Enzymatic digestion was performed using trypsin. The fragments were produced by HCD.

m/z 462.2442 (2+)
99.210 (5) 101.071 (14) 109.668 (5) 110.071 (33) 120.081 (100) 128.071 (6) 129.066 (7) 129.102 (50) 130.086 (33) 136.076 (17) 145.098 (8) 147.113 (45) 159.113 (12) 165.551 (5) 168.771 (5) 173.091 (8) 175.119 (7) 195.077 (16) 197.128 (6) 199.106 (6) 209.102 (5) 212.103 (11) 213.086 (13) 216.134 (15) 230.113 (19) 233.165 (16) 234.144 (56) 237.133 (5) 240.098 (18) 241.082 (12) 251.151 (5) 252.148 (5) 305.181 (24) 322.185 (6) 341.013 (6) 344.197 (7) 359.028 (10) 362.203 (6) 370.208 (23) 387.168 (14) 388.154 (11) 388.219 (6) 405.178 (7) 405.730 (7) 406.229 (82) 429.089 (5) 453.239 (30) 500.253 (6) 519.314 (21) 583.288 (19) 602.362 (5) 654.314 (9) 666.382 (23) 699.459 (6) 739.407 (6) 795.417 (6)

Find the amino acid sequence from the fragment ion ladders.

The precursor, m/z 462.2442 with charge state 2+, has neutral mass 922.474 Da.

Series: y; read from: C-terminus; start: water plus a proton (19.018):
y1 147.113: +128.095 = K
y2 234.144: +87.031 = S
y3 305.181: +71.037 = A
y4 406.229: +101.048 = T
y5 519.314: +113.085 = L/I
y6 666.382: +147.068 = F
y7 795.417: +129.035 = E
Mass difference, last y ion to MH+: 128.06 = Q

It matches QEFITASK, which is 922.476 Da by calculation. Telling L from I takes more than these masses.

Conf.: 99%
Peaks accounted for:
101.071,a1
120.081,imm F
129.102,y1-H2O
130.086,y1-NH3
145.098,TA-CO internal
147.113,y1
173.091,TA internal
216.134,y2-H2O
230.113,a2
234.144,y2
240.098,b2-H2O
241.082,b2-NH3
251.151,y5-H2O++
305.181,y3
387.168,b3-H2O
388.154,b3-NH3
388.219,y4-H2O
405.178,b3
406.229,y4
453.239,precursor-H2O++
500.253,b4-H2O
519.314,y5
666.382,y6
795.417,y7